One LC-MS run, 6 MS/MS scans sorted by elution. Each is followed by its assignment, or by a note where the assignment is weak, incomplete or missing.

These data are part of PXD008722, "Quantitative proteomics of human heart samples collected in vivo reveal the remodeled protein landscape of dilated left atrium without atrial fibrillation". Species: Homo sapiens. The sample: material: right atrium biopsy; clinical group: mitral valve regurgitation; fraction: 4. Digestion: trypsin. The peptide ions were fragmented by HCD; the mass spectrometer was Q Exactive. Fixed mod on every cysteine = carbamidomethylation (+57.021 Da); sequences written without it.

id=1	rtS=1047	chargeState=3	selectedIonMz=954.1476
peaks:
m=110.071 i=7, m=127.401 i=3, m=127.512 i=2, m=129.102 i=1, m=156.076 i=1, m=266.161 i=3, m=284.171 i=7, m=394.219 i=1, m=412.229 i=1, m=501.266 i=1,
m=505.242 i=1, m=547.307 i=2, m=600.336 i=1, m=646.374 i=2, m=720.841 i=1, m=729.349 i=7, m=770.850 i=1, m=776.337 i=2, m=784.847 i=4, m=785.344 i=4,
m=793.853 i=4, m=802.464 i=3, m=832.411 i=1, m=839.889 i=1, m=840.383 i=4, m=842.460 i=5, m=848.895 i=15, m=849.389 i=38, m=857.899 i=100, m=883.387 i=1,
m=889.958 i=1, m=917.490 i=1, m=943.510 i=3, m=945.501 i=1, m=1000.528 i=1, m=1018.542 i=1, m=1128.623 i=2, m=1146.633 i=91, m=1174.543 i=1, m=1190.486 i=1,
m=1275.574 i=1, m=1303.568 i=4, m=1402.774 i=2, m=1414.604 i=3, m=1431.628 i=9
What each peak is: nothing assigned
Ranked matches: unidentified
Precursor neutral mass: 2859.421 Da

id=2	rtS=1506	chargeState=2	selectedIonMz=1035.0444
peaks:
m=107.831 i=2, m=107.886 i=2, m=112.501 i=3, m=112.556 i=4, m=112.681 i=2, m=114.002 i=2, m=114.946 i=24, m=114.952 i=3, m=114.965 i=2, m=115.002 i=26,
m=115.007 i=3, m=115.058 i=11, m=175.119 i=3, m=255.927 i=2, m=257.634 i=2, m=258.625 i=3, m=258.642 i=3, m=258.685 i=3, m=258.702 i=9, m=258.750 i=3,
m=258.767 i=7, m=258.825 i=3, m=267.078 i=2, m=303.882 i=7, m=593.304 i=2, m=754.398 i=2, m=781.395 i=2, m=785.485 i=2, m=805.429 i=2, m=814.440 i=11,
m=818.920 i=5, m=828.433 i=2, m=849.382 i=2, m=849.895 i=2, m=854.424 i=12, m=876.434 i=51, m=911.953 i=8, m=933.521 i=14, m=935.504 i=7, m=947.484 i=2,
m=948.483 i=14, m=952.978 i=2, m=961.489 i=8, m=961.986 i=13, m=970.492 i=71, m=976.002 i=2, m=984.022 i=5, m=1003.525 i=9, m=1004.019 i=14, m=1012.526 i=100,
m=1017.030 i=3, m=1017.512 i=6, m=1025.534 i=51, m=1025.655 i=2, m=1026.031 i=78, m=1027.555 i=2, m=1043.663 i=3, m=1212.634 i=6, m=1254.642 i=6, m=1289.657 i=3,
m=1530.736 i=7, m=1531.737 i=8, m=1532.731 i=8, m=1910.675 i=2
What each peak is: nothing assigned
Ranked matches: none found
Precursor neutral mass: 2068.074 Da

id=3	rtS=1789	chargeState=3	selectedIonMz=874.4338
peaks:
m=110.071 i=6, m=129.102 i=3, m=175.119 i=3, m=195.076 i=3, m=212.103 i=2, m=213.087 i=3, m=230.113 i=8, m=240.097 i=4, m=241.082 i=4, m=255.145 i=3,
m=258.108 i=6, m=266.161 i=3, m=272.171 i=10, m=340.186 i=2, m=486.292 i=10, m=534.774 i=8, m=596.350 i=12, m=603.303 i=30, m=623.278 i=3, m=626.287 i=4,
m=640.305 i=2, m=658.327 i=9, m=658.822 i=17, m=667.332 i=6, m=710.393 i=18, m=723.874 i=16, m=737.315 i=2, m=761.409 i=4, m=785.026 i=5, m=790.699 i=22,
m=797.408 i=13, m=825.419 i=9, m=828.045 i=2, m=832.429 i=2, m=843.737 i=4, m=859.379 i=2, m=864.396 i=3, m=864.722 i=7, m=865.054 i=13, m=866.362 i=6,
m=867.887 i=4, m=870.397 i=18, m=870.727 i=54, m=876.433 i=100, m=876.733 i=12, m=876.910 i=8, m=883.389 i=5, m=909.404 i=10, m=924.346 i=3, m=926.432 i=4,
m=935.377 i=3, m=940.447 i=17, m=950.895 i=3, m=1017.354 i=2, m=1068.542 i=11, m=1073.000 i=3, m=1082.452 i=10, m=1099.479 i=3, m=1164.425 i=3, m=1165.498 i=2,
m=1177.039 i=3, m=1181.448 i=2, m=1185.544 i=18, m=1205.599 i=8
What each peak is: nothing assigned
Ranked matches: not identified
Precursor neutral mass: 2620.280 Da

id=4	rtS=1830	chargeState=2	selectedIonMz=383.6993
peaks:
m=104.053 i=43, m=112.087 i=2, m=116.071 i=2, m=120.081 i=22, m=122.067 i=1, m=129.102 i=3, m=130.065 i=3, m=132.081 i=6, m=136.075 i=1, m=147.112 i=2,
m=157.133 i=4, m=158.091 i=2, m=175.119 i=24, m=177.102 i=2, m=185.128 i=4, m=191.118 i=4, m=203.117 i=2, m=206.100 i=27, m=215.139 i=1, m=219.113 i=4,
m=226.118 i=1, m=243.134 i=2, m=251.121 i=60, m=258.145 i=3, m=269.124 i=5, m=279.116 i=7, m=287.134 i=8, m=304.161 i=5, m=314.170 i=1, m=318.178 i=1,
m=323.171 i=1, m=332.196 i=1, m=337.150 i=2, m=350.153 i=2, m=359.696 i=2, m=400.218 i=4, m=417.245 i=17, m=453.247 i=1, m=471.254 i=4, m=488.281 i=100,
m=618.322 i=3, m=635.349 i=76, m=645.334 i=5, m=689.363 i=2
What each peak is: nothing assigned
Ranked matches: no confident match
Precursor neutral mass: 765.384 Da

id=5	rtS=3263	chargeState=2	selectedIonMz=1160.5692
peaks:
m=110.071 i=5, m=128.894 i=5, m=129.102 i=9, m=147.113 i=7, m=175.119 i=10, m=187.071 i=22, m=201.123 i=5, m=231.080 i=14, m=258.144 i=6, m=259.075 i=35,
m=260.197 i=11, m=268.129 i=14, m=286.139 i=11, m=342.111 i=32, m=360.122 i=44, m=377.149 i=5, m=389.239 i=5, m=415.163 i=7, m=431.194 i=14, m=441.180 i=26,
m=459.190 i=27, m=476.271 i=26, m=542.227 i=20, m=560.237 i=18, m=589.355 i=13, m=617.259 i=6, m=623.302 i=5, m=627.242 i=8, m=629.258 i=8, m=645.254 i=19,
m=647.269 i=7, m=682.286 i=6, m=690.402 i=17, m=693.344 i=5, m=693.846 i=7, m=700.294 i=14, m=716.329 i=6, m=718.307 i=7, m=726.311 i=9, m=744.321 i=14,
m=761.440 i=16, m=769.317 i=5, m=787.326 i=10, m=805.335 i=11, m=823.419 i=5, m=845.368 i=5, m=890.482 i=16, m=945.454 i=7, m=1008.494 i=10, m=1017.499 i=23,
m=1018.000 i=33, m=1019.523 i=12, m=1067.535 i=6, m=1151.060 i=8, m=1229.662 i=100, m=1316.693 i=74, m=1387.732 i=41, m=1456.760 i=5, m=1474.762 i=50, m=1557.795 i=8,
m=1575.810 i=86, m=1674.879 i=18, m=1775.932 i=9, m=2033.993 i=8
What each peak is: nothing assigned
Ranked matches: no confident match
Precursor neutral mass: 2319.124 Da

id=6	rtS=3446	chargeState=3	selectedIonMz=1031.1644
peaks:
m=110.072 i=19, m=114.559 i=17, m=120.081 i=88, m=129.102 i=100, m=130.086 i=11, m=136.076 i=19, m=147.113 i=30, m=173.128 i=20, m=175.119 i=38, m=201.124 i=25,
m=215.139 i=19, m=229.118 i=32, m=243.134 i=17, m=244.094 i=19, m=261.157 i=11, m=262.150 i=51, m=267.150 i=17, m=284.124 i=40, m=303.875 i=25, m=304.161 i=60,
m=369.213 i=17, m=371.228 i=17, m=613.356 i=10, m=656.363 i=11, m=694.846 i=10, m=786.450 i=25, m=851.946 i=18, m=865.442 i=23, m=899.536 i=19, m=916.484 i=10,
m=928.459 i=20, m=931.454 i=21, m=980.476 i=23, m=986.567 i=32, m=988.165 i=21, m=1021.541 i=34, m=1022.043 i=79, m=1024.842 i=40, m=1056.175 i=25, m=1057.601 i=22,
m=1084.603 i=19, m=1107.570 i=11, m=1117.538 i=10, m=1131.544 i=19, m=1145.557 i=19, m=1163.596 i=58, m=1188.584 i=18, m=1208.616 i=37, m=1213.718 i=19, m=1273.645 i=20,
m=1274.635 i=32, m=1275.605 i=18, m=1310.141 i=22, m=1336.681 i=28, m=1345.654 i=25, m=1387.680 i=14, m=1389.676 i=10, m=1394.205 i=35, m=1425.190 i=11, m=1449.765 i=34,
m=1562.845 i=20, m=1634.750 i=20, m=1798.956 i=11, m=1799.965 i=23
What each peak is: nothing assigned
Ranked matches: no reliable match
Precursor neutral mass: 3090.471 Da
Seems to contain ions of: ELKELLQTELSGFLDAQK, charge 2, m/z 1031.56; its peaks: y1 147.113, b2 243.134, b3 371.228, b5 613.356, y8 865.442, y10 1107.570, y11 1208.616, y12 1336.681, y13 1449.765, y14 1562.845